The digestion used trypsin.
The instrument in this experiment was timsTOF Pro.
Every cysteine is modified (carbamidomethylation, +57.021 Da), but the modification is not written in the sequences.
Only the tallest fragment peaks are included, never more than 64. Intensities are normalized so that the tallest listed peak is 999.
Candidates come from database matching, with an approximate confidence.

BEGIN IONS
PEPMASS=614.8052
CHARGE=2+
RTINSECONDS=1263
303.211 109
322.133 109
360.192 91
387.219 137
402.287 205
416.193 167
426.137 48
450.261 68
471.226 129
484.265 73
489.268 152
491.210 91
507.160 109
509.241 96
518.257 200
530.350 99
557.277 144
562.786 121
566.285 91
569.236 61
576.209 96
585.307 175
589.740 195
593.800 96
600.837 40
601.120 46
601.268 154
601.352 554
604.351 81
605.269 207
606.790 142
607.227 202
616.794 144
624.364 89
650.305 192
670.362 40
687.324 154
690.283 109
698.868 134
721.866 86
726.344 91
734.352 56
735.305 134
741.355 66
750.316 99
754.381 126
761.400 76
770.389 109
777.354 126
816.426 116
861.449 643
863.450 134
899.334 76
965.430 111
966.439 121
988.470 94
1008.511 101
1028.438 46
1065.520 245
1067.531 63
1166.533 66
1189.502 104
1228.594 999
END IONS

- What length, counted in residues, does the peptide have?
  Residues: 10.

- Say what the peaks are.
    303.211 y2
  402.287 y3
  530.350 y4
  861.449 y7
  1008.511 y8
  1065.520 y9
  1228.594 precursor

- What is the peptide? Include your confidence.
  1. YGFTDDQVRK (0.99)

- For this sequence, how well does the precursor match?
  m/z calculated: 614.8015. Resulting error: +6.1 ppm.